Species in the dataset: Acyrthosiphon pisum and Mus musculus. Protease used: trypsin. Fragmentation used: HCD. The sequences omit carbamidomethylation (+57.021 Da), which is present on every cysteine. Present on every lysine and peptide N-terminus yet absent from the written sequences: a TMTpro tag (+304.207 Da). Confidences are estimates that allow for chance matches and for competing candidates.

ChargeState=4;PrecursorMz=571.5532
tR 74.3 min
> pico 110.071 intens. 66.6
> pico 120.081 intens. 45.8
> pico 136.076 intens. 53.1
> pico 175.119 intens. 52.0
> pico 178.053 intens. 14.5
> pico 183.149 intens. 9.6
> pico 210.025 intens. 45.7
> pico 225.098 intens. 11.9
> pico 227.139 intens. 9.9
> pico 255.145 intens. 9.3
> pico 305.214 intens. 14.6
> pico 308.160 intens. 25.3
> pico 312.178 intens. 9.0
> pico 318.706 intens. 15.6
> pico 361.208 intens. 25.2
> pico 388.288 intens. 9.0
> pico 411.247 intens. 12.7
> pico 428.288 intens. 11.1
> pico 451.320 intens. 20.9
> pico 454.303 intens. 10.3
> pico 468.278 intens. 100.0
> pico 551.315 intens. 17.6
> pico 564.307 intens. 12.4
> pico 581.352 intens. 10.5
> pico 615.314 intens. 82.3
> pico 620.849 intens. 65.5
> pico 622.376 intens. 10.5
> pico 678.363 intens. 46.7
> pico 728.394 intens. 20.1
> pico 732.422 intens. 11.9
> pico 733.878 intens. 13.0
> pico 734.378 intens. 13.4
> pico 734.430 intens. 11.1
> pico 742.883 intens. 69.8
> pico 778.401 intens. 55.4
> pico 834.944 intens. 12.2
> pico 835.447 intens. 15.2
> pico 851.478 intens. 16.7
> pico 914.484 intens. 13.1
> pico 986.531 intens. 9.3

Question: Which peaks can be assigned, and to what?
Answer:
- y1 +R, 175.12
- y2 +H, 312.18
- y3 +V, 411.25
- y5 +GI, 581.35
- y8 +GEF, 914.48
- y10^2 +GR, 564.31
- y11^2 +L, 620.85
- y12^2 +D, 678.36
- y13^2 +E, 742.88
- y15^2 +IA, 834.94
- b1 +Y, 468.28
- b2 +M(ox), 615.31
- b3 +I, 728.39
- y13-H2O^2, 733.88
- y13-NH3^2, 734.38
- b2-CH4SO, 551.32
- imm H, 110.07
- imm F, 120.08
- imm Y, 136.08
- tag ion, 305.21
- y15^2 isotope, 835.45

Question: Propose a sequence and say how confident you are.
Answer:
- YM(ox)IAEDLGRGEFGIVHR (prob. 99%)

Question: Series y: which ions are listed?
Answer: y1, y2, y3, y5, y8, y10, y11, y12, y13 and y15.